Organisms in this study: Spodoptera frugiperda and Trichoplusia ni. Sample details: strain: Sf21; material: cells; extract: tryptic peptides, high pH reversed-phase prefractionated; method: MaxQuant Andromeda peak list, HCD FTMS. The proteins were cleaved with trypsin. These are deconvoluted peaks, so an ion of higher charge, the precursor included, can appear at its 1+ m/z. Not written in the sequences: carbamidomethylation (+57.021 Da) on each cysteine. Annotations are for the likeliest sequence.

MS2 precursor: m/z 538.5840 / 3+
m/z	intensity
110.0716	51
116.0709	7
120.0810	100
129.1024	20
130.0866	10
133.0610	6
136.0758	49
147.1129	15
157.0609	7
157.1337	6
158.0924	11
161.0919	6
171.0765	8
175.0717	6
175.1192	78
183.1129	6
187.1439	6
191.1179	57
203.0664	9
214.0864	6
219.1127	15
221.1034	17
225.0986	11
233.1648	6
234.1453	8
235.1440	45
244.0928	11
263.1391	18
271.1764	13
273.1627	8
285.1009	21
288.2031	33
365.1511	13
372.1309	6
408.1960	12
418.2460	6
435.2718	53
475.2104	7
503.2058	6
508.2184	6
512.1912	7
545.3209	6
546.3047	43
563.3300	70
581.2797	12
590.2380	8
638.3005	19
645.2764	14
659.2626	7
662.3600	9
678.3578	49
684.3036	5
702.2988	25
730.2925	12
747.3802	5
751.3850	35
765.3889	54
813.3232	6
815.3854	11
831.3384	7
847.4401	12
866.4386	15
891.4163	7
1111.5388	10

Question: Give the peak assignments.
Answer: y(1) +R at 175.1192, y(2) +L at 288.2031, y(3) +F at 435.2718, y(4) +Q at 563.3300, y(5) +D at 678.3578, y(6) +S at 765.3889, y(7) +T at 866.4386, y(10) +SGT at 1111.5388, b(2) +AF at 219.1127, b(4) +M(ox)H at 503.2058, b(5) +S at 590.2380, y(1)-NH3 at 158.0924, y(2)-NH3 at 271.1764, y(3)-NH3 at 418.2460, y(4)-H2O at 545.3209, y(4)-NH3 at 546.3047, y(6)-H2O at 747.3802, b(7)-H2O at 730.2925, b(8)-H2O at 831.3384, a(2) at 191.1179, a(4) at 475.2104, int(SD-CO) at 175.0717, int(SD) at 203.0664, int(HS) at 225.0986, int(DQ) at 244.0928, int(M(ox)H) at 285.1009, int(M(ox)HS) at 372.1309, imm(H) at 110.0716, imm(F) at 120.0810

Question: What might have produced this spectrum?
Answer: AFM(ox)HSGTTSDQFLR
Assignment confidence: very likely
Alternative assignments: none close

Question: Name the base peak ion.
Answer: m/z 120.0810: imm(F), the immonium ion of phenylalanine.

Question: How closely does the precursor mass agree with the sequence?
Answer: The calculated m/z comes out at 538.5841, for an error of -0.1 ppm.

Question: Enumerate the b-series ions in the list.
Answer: b2, b4 and b5.